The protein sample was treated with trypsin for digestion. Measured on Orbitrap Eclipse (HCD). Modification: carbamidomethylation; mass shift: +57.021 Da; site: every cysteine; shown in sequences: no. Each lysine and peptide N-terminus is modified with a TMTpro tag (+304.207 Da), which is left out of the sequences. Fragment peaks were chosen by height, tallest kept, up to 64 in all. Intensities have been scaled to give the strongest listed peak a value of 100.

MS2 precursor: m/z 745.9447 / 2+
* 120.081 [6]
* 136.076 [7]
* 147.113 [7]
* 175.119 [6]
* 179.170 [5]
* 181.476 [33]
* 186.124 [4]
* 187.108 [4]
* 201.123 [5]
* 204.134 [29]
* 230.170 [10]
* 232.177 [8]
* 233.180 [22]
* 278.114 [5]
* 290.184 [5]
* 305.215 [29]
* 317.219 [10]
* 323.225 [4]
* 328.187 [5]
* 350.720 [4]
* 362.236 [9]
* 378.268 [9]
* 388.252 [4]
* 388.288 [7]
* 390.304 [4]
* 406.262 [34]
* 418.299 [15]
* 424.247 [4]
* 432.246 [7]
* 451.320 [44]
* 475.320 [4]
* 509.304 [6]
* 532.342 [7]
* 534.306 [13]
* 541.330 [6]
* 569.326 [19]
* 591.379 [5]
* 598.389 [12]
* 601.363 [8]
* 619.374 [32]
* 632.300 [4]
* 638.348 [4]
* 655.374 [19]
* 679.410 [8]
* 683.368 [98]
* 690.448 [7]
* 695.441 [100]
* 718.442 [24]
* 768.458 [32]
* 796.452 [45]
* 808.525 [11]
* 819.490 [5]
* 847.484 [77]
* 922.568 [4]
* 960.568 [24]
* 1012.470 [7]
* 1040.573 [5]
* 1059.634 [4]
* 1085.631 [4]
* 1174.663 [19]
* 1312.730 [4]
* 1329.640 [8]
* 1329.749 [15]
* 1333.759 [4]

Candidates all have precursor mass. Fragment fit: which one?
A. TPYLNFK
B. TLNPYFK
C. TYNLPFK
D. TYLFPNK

C. Matching the b and y ions to the spectrum gives 5 for A, 5 for B, 11 for C and 6 for D.

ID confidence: almost certain
Assignments: 120.081 = immonium F; 136.076 = immonium Y; 278.114 = int(YN); 305.215 = cleaved tag; 378.268 = a1; 406.262 = b1; 451.320 = y1; 541.330 = a2; 569.326 = b2; 598.389 = y2; 655.374 = a3; 683.368 = b3; 695.441 = y3; 768.458 = a4; 796.452 = b4; 808.525 = y4; 922.568 = y5; 1040.573 = b6; 1085.631 = y6